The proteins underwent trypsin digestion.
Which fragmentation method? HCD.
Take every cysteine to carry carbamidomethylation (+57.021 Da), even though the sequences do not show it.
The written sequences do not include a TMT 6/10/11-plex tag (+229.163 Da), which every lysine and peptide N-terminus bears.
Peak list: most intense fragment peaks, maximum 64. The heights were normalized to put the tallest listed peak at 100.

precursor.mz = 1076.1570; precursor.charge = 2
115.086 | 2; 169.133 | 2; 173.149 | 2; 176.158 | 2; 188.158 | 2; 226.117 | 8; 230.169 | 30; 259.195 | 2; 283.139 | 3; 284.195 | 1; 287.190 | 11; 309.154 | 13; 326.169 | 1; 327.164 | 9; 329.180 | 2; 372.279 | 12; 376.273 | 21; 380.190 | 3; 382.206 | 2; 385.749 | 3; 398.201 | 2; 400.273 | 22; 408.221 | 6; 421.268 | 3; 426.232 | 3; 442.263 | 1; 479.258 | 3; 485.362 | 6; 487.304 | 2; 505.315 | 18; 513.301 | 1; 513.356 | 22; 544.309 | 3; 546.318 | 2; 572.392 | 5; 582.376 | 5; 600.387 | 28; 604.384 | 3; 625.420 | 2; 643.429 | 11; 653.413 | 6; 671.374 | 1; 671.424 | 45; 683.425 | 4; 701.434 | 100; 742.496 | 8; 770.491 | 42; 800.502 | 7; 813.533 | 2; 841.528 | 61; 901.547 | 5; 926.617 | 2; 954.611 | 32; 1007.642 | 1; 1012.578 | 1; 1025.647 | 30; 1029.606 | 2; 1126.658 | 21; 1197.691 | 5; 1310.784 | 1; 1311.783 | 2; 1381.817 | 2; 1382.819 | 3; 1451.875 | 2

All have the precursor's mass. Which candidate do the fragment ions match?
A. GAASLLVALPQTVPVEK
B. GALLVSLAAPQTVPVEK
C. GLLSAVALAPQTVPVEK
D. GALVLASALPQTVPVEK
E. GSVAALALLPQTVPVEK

GLLSAVALAPQTVPVEK, labeled C. Totals of matched b and y ions: 12 for A, 14 for B, 20 for C, 12 for D and 10 for E.

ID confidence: high
Identified fragments: 376.273 y1+; 505.315 y2+; 604.384 y3+; 701.434 y4+; 800.502 y5+; 901.547 y6+; 1029.606 y7+; 1126.658 y8+; 1197.691 y9+; 1310.784 y10+; 1381.817 y11+; 287.190 b1+; 400.273 b2+; 513.356 b3+; 600.387 b4+; 671.424 b5+; 770.491 b6+; 841.528 b7+; 954.611 b8+; 1025.647 b9+; 487.304 y2-H2O+; 683.425 y4-H2O+; 1012.578 y7-NH3+; 582.376 b4-H2O+; 653.413 b5-H2O+; 1007.642 b9-H2O+; 259.195 a1+; 372.279 a2+; 485.362 a3+; 572.392 a4+; 643.429 a5+; 742.496 a6+; 813.533 a7+; 926.617 a8+; 226.117 internal-PQ; 284.195 internal-VAL; 309.154 internal-PQT-H2O; 326.169 internal-PVE; 327.164 internal-PQT; 329.180 internal-QTV; 398.201 internal-APQT; 426.232 internal-PQTV; 230.169 cleaved tag; 1311.783 y10+ isotope